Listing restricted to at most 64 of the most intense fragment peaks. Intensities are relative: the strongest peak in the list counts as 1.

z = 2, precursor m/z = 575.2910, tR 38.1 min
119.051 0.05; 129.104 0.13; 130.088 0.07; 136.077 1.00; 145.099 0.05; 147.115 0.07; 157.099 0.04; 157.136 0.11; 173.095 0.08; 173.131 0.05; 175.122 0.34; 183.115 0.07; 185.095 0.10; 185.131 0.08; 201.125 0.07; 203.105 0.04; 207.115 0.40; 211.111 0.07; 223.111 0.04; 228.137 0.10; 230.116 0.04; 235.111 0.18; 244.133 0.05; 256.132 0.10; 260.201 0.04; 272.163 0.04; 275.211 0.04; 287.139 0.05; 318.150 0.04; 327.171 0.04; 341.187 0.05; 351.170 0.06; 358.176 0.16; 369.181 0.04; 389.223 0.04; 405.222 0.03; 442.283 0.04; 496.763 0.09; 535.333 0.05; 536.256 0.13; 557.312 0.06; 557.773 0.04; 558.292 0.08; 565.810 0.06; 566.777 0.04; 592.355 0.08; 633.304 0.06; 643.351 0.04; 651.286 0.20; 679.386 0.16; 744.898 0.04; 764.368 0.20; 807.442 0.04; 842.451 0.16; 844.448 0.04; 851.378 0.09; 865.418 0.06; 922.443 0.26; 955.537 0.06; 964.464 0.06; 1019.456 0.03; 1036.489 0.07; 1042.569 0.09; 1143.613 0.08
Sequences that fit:
  LNGTLDMTER [0.99]
Modified residues: none; Monoisotopic mass: 1148.5496 Da; Mass error: +15.5 ppm; Share of listed intensity explained: 26%; Bonds covered: 7 of 9; Observed mass: 1148.567 Da; Order not shown by the fragments: M7-E9
Labelled peaks:
175.122  y1
211.111  b2-NH3
228.137  b2
272.163  int(GTL)
287.139  y2-NH3
369.181  b4-NH3
536.256  y4
566.777  precursor-NH3++
651.286  y5
764.368  y6
865.418  y7
922.443  y8
1019.456  y9-NH3
1036.489  y9

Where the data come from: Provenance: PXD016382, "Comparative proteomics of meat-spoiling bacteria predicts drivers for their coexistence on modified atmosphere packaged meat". Sample conditions: material: bacterial cells; medium: meat simulation medium; time: exponential growth phase. The digest was prepared with trypsin. The instrument was Q Exactive HF-X, and the fragmentation method was HCD.